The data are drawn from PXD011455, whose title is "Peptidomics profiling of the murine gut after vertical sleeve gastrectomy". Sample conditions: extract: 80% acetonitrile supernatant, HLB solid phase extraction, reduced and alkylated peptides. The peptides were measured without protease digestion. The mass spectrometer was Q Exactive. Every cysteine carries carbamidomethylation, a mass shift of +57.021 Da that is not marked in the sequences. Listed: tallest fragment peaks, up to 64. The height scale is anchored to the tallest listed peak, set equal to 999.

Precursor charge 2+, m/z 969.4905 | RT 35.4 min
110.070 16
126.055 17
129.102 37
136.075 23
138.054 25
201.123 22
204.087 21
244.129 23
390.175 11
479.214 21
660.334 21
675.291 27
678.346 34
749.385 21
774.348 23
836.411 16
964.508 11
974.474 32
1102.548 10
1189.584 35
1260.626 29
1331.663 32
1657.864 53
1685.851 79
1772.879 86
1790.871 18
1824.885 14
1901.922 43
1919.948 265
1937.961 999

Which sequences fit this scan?
ISYDKAASKSIVNNGHSF, secure, 99%

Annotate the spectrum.
110.070 is imm. H, 136.075 is imm. Y, 201.123 is b2, 390.175 is y3, 479.214 is b4, 660.334 is b6-H2O, 675.291 is y6, 678.346 is b6, 749.385 is b7, 774.348 is y7, 836.411 is b8, 964.508 is b9, 974.474 is y9, 1102.548 is y10, 1189.584 is y11, 1260.626 is y12, 1331.663 is y13, 1657.864 is a16, 1685.851 is b16, 1772.879 is b17, 1824.885 is y17, 1937.961 is parent

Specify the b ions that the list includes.
b2, b4, b6, b7, b8, b9, b16 and b17.

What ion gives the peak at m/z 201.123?
m/z 201.123 is due to b2, that is, the first 2 residues (IS), charge 1+.

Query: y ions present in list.
y3, y6, y7, y9, y10, y11, y12, y13 and y17.

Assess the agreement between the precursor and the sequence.
Theoretical m/z = 969.4894, thus error = +1.1 ppm.